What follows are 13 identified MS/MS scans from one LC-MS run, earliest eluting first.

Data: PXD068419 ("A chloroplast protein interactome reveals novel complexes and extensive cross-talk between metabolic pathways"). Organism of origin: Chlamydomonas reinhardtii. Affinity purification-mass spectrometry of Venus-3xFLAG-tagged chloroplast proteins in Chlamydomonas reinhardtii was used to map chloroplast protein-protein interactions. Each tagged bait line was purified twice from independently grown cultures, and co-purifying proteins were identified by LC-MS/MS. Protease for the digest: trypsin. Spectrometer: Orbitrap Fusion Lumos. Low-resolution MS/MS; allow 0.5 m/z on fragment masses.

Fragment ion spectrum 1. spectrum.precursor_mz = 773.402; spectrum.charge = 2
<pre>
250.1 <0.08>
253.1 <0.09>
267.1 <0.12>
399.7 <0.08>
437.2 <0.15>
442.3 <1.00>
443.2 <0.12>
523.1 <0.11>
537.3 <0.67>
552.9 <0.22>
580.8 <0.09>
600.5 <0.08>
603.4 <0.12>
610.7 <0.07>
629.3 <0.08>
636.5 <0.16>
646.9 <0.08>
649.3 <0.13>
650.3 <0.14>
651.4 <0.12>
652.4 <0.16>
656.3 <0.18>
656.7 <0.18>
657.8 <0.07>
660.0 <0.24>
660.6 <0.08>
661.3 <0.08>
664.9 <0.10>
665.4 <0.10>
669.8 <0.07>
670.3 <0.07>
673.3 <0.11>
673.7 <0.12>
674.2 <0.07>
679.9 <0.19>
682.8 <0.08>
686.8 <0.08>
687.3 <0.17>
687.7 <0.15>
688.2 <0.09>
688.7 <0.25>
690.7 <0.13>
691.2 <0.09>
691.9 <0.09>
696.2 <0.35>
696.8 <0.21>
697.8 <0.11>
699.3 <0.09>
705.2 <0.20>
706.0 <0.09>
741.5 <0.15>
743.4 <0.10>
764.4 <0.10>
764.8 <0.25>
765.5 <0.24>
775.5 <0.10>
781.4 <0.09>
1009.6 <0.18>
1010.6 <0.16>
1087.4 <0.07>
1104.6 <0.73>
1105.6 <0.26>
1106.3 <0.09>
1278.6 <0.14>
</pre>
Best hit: IRGDPGGKLDTSSSR (confidence 0.90)
Assignments: 537.3 y5, 652.4 y6, 765.5 y7, 1104.6 y11, 552.9 y11++, 442.3 b4, 781.4 b8, 1009.6 b10, 443.2 b4 isotope, 1105.6 y11 isotope

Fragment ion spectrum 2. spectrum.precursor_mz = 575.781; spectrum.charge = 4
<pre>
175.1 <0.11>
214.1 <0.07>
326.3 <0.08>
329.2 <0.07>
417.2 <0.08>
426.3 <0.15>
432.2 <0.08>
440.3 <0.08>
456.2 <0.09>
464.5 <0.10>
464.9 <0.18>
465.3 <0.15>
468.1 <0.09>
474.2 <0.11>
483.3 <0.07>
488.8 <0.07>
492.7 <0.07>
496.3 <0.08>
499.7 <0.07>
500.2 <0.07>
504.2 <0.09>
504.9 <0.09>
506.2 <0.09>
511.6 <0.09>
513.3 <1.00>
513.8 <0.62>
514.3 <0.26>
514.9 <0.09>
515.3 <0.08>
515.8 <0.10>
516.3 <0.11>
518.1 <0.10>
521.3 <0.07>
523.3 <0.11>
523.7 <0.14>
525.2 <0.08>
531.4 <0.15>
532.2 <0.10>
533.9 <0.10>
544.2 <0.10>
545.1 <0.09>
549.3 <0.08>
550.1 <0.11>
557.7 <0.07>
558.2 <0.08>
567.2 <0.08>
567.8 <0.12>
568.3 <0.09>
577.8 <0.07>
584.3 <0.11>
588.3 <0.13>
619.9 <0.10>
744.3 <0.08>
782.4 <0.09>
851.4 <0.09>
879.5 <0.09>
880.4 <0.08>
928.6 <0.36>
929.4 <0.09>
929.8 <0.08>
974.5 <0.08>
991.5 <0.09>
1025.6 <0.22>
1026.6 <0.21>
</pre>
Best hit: AKSGEDSSNDAAAAPPAEKADAVK (confidence 0.90)
Assignments: 432.2 y4, 928.6 y9, 464.9 y9++, 1025.6 y10, 513.3 y10++, 584.3 y12++, 619.9 y13++, 513.8 y16+++, 588.3 b6, 991.5 b10, 496.3 b10++, 567.2 b12++, 326.3 b4-H2O, 456.2 b5-NH3, 744.3 b8-H2O, 974.5 b10-NH3, 929.4 y9 isotope

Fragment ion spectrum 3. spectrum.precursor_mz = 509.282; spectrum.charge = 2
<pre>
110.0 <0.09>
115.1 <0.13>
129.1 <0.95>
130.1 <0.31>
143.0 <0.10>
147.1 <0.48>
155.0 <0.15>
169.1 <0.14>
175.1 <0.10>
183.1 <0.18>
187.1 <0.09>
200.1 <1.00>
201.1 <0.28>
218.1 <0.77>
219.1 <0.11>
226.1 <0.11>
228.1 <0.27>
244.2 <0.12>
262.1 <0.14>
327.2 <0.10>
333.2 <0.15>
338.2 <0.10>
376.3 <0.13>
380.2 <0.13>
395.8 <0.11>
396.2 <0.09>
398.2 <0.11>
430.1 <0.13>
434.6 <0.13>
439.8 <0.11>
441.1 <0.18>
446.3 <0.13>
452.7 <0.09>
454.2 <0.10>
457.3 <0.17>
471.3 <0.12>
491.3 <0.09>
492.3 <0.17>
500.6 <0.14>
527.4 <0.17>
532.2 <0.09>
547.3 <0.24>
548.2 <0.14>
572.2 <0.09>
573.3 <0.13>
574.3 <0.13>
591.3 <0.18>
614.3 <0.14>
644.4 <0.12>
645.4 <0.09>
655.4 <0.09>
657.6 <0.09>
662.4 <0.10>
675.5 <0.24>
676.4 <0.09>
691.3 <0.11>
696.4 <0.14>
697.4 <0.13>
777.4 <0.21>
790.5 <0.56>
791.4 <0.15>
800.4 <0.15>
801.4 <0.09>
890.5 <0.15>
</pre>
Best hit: NLDKTIDAK (confidence 0.99)
Assignments: 147.1 y1, 218.1 y2, 333.2 y3, 446.3 y4, 547.3 y5, 675.5 y6, 338.2 y6++, 790.5 y7, 395.8 y7++, 228.1 b2, 471.3 b4, 572.2 b5, 800.4 b7, 129.1 y1-H2O, 454.2 b4-NH3, 200.1 a2, 676.4 y6 isotope, 791.4 y7 isotope, 801.4 b7 isotope

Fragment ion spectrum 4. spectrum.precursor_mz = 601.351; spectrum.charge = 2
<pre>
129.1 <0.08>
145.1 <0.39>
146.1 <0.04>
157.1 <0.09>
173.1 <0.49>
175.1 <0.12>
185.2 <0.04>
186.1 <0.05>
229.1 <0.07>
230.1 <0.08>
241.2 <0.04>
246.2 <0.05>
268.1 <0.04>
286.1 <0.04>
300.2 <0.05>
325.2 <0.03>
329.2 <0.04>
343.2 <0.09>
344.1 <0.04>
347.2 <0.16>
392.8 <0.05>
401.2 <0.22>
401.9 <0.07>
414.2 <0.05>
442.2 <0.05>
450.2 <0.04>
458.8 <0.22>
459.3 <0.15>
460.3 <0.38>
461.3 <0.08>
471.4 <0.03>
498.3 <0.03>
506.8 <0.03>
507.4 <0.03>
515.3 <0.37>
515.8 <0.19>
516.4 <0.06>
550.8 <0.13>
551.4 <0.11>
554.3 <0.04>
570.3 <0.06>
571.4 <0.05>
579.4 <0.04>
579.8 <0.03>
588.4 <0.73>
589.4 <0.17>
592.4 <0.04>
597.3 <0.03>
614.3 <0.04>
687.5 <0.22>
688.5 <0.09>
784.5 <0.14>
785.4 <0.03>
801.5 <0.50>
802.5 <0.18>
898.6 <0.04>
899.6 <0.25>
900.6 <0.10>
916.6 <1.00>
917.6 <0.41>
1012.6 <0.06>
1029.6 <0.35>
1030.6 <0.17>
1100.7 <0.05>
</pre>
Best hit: TAIDNVKLTAR (confidence 0.99)
Assignments: 175.1 y1, 246.2 y2, 347.2 y3, 460.3 y4, 588.4 y5, 687.5 y6, 801.5 y7, 916.6 y8, 458.8 y8++, 1029.6 y9, 515.8 y9++, 1100.7 y10, 550.8 y10++, 173.1 b2, 286.1 b3, 401.2 b4, 614.3 b6, 157.1 y1-H2O, 229.1 y2-NH3, 329.2 y3-H2O, 442.2 y4-H2O, 784.5 y7-NH3, 898.6 y8-H2O, 899.6 y8-NH3, 1012.6 y9-NH3, 268.1 b3-H2O, 498.3 b5-NH3, 597.3 b6-NH3, 145.1 a2, 592.4 precursor-H2O++, 461.3 y4 isotope, 589.4 y5 isotope, 688.5 y6 isotope, 785.4 y7-NH3 isotope, 802.5 y7 isotope, 900.6 y8-NH3 isotope, 917.6 y8 isotope, 1030.6 y9 isotope

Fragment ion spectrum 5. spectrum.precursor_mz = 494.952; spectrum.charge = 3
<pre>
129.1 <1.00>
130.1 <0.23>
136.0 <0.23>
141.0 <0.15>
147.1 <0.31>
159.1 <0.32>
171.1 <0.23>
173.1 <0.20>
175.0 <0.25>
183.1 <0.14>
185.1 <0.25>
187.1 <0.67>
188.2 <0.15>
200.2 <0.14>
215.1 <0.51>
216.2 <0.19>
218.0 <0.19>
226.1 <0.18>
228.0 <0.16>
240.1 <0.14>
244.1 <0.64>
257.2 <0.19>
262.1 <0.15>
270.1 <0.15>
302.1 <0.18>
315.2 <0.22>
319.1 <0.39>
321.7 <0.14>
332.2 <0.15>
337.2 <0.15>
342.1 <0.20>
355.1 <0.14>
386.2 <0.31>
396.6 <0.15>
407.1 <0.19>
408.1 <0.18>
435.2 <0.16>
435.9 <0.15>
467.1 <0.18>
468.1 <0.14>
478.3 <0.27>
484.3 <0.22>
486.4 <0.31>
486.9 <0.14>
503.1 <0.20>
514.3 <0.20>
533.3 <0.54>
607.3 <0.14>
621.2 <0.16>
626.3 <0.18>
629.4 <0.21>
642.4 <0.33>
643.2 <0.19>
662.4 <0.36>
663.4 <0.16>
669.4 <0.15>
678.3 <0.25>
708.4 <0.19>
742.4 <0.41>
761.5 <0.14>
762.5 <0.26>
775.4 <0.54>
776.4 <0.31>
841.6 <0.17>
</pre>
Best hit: KAGWAQVLKQEPK (confidence 0.99)
Assignments: 147.1 y1, 244.1 y2, 187.1 y3++, 629.4 y5, 742.4 y6, 841.6 y7, 200.2 b2, 257.2 b3, 514.3 b5, 321.7 b6++, 226.1 y2-H2O, 484.3 y4-NH3, 183.1 b2-NH3, 240.1 b3-NH3, 129.1 b3++ or y1-H2O, 642.4 y11++ or b6, 159.1 Imm-W

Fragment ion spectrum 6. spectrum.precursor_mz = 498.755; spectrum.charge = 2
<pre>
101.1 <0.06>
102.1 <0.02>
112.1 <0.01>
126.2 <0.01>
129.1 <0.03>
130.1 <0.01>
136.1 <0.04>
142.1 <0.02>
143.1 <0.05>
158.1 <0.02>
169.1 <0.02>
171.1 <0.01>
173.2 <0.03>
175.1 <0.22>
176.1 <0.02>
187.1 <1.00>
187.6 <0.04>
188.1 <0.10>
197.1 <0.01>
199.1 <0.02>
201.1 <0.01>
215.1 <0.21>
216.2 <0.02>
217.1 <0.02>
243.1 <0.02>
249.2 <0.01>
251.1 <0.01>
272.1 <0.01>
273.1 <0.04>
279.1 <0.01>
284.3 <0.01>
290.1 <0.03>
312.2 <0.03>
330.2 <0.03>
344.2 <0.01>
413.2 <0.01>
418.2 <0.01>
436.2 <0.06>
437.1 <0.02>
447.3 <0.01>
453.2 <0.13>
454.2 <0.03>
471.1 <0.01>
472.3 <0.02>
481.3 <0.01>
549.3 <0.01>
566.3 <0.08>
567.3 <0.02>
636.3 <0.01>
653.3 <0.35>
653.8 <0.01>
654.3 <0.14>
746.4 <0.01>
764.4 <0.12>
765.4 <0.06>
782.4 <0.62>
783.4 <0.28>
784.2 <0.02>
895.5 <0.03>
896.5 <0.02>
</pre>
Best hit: TLESIYDR (confidence 0.99)
Assignments: 175.1 y1, 290.1 y2, 453.2 y3, 566.3 y4, 653.3 y5, 782.4 y6, 895.5 y7, 215.1 b2, 158.1 y1-NH3, 273.1 y2-NH3, 436.2 y3-NH3, 764.4 y6-H2O, 187.1 a2, 136.1 Imm-Y, 437.1 y3-NH3 isotope, 454.2 y3 isotope, 567.3 y4 isotope, 783.4 y6 isotope, 896.5 y7 isotope

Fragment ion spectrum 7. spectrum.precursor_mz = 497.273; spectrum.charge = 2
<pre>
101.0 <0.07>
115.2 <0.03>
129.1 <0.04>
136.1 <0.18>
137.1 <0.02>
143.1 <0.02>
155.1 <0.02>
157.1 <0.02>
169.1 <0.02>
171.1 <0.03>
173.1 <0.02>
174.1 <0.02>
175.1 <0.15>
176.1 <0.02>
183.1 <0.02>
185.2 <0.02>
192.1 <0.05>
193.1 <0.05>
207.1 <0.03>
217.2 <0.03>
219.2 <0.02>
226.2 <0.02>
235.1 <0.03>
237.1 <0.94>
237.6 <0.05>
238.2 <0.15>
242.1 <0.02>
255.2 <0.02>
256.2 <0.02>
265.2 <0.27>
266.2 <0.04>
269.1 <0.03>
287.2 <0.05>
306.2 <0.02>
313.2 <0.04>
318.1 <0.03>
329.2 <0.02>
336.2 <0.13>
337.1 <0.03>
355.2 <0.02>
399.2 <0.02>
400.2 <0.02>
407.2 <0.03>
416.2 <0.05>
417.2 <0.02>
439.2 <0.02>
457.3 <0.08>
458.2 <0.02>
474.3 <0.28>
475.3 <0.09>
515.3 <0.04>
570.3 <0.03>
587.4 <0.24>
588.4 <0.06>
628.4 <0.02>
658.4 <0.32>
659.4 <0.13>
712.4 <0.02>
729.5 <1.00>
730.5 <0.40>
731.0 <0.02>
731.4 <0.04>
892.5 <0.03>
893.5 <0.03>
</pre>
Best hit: TYAAIGLER (confidence 0.99)
Assignments: 175.1 y1, 474.3 y4, 587.4 y5, 658.4 y6, 729.5 y7, 892.5 y8, 265.2 b2, 336.2 b3, 407.2 b4, 157.1 y1-H2O, 287.2 y2-NH3, 457.3 y4-NH3, 570.3 y5-NH3, 318.1 b3-H2O, 237.1 a2, 136.1 Imm-Y, 458.2 y4-NH3 isotope, 475.3 y4 isotope, 588.4 y5 isotope, 659.4 y6 isotope, 730.5 y7 isotope

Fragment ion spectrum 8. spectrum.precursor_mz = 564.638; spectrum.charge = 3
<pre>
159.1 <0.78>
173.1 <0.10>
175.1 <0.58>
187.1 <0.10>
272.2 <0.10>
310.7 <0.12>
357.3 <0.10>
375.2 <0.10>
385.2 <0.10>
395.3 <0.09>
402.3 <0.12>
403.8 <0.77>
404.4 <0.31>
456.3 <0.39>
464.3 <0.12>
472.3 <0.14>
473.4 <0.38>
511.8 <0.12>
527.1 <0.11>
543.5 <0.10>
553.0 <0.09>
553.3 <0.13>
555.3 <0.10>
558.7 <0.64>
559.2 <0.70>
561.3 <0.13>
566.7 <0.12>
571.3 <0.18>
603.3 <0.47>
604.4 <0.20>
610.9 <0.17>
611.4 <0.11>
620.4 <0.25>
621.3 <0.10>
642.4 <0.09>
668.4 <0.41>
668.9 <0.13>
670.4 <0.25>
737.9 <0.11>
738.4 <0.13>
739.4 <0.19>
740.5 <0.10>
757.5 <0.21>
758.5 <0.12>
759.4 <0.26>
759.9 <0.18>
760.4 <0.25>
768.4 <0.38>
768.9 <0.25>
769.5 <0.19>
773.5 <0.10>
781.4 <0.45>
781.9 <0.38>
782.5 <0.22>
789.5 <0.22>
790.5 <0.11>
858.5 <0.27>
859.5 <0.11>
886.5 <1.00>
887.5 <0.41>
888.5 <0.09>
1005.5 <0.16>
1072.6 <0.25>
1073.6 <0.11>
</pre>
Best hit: LSRDVVSEWFAARR (confidence 0.99)
Assignments: 175.1 y1, 402.3 y3, 473.4 y4, 620.4 y5, 310.7 y5++, 403.8 y6++, 511.8 y8++, 561.3 y9++, 668.4 y11++, 357.3 b3, 472.3 b4, 571.3 b5, 670.4 b6, 757.5 b7, 886.5 b8, 1072.6 b9, 759.4 b13++, 385.2 y3-NH3, 456.3 y4-NH3, 603.3 y5-NH3, 789.5 y6-NH3, 1005.5 y8-NH3, 739.4 b7-H2O, 173.1 a2, 642.4 a6, 558.7 precursor-H2O+++, 159.1 Imm-W, 604.4 y5-NH3 isotope, 621.3 y5 isotope, 740.5 b7-H2O isotope, 758.5 b7 isotope, 790.5 y6-NH3 isotope, 887.5 b8 isotope, 1073.6 b9 isotope

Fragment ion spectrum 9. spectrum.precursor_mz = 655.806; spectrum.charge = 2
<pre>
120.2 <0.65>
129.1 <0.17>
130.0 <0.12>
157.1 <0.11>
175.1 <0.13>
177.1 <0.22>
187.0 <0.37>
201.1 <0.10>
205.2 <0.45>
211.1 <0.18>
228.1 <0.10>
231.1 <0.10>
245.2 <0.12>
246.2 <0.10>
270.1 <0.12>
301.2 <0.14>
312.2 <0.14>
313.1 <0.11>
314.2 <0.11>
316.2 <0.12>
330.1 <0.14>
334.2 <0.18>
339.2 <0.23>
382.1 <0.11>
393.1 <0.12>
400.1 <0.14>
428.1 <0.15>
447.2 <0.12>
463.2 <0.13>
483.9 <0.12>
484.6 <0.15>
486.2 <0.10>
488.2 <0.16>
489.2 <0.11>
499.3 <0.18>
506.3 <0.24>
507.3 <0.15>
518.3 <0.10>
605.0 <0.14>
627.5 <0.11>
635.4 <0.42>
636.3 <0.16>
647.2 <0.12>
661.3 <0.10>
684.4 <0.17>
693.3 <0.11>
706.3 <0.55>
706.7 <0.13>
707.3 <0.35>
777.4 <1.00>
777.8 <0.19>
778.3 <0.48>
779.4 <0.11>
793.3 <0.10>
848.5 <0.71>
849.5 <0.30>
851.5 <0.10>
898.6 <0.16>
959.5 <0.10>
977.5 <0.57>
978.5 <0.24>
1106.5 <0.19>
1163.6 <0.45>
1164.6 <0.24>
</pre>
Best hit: FGEEAAAELMSR (confidence 0.99)
Assignments: 175.1 y1, 393.1 y3, 635.4 y5, 706.3 y6, 777.4 y7, 848.5 y8, 977.5 y9, 1106.5 y10, 1163.6 y11, 205.2 b2, 334.2 b3, 463.2 b4, 157.1 y1-H2O, 245.2 y2-NH3, 959.5 y9-H2O, 187.0 b2-H2O, 316.2 b3-H2O, 177.1 a2, 506.3 y4 or a5, 636.3 y5 isotope, 849.5 y8 isotope, 978.5 y9 isotope, 1164.6 y11 isotope

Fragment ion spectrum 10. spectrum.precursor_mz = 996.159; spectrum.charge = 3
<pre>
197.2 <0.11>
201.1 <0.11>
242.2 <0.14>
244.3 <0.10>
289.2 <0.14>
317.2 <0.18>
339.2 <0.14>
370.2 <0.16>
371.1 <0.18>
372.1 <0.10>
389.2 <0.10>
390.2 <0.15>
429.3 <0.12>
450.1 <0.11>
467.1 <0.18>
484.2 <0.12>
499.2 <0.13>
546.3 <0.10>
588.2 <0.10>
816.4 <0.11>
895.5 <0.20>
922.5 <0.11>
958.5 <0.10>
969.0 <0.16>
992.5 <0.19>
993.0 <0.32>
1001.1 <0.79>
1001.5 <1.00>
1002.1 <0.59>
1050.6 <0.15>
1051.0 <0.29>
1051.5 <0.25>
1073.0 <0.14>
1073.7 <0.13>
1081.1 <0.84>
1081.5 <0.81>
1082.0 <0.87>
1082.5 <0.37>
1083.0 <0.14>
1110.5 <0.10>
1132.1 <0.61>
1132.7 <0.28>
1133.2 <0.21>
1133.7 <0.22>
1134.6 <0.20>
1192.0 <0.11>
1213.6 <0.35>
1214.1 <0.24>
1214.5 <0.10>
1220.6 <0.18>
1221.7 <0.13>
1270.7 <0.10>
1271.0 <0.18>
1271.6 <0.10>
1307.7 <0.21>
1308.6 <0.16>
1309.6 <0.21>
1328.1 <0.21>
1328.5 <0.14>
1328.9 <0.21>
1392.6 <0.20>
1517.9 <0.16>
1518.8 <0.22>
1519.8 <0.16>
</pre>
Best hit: AAVEC[+57.0215]GVSIVPGTNNPLSSPDEAREFAAK (confidence 0.90)
Assignments: 289.2 y3, 1220.6 y11, 1307.7 y12, 1517.9 y14, 816.4 y15++, 1001.1 y19++, 1051.0 y20++, 242.2 b3, 371.1 b4, 588.2 b6, 201.1 y2-NH3, 958.5 a10, 1213.6 a13, 1221.7 y11 isotope, 1308.6 y12 isotope

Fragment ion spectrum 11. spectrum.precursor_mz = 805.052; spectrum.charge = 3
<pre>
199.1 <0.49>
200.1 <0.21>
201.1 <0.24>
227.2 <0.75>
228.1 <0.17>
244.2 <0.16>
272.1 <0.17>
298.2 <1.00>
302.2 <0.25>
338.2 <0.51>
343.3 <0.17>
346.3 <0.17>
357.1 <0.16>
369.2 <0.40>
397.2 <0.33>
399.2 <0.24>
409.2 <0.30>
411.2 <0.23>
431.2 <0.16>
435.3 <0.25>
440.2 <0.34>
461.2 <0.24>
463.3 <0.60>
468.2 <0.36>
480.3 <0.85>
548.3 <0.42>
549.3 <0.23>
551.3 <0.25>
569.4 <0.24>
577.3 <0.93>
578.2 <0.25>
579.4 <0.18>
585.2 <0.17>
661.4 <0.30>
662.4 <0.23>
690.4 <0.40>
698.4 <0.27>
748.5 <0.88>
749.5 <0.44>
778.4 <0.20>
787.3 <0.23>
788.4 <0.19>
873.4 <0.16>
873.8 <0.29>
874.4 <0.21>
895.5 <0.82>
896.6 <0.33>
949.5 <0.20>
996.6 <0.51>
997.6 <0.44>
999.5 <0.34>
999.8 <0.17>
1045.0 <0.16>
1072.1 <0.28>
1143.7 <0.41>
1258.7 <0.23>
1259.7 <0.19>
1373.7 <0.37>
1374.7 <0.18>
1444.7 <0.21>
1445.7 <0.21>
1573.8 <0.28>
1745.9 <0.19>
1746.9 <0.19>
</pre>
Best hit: AAEPEAVATEADDFTFSLSDAKK (confidence 0.99)
Assignments: 346.3 y3, 461.2 y4, 548.3 y5, 661.4 y6, 748.5 y7, 895.5 y8, 996.6 y9, 1143.7 y10, 1258.7 y11, 1373.7 y12, 1444.7 y13, 1573.8 y14, 787.3 y14++, 1745.9 y16, 873.8 y16++, 272.1 b3, 369.2 b4, 778.4 y14-H2O++, 949.5 y18-H2O++, 480.3 b5-H2O, 551.3 b6-H2O, 244.2 a3, 569.4 b6 or b12-H2O++, 749.5 y7 isotope, 896.6 y8 isotope, 1259.7 y11 isotope, 1374.7 y12 isotope, 1445.7 y13 isotope, 1746.9 y16 isotope

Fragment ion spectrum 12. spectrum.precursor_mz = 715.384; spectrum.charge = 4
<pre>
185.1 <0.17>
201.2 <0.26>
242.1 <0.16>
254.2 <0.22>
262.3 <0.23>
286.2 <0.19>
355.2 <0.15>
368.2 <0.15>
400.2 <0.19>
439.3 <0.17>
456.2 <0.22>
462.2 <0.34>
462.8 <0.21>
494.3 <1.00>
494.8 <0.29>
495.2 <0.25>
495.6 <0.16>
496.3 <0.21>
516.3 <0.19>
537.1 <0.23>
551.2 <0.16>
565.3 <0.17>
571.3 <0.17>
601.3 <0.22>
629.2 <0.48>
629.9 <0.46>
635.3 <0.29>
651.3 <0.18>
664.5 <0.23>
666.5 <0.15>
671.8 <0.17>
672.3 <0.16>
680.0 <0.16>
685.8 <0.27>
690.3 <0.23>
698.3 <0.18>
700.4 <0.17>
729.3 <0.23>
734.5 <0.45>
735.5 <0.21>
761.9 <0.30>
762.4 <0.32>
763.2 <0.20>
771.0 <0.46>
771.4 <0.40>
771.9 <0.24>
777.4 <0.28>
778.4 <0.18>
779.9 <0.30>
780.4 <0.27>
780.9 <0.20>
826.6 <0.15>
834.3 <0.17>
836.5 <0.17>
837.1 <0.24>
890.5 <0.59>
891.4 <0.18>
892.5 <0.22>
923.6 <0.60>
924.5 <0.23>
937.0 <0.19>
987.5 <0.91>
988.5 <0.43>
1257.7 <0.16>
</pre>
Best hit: KIASGEEKELGDISTLAEPGVVDM[+15.9949]LIK (confidence 0.90)
Assignments: 635.3 y5, 734.5 y6, 890.5 y8, 987.5 y9, 494.3 y9++, 242.1 b2, 400.2 b4, 1257.7 b12, 629.2 b12++, 685.8 b13++, 729.3 b14++, 779.9 b15++, 836.5 b16++, 355.2 y3-H2O, 439.3 b5-H2O, 698.3 b7-NH3, 771.0 b15-H2O++, 735.5 y6 isotope, 891.4 y8 isotope, 988.5 y9 isotope

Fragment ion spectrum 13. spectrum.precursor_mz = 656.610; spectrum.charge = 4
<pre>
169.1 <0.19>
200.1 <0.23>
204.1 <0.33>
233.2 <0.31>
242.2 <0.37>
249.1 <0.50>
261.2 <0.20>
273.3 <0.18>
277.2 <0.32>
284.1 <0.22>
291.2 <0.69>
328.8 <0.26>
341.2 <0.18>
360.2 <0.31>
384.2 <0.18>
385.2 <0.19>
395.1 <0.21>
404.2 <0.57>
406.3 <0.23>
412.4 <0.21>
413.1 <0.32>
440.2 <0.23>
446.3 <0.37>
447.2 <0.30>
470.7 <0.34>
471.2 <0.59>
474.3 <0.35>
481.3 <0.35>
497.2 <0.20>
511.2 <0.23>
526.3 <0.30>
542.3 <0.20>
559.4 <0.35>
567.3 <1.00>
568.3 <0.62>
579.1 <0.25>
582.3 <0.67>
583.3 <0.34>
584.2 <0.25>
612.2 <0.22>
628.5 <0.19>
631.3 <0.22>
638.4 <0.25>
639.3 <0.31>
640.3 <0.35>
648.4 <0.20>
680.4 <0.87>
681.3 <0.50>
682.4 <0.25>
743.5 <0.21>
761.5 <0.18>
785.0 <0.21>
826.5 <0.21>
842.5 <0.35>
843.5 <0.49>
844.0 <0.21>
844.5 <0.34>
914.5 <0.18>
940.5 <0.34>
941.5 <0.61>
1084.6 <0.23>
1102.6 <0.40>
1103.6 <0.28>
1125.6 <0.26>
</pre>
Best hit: LKAVFPSPFDPKAAVDPYLYLSGK (confidence 0.99)
Assignments: 204.1 y2, 291.2 y3, 404.2 y4, 567.3 y5, 284.1 y5++, 680.4 y6, 843.5 y7, 940.5 y8, 470.7 y8++, 761.5 y14++, 941.5 y17++, 242.2 b2, 412.4 b4, 559.4 b5, 328.8 b6++, 743.5 b7, 1102.6 b10, 785.0 b15++, 842.5 b16++, 542.3 b5-NH3, 638.4 b6-H2O, 1084.6 b10-H2O, 826.5 y7-NH3 or b23+++, 681.3 y6 isotope, 1103.6 b10 isotope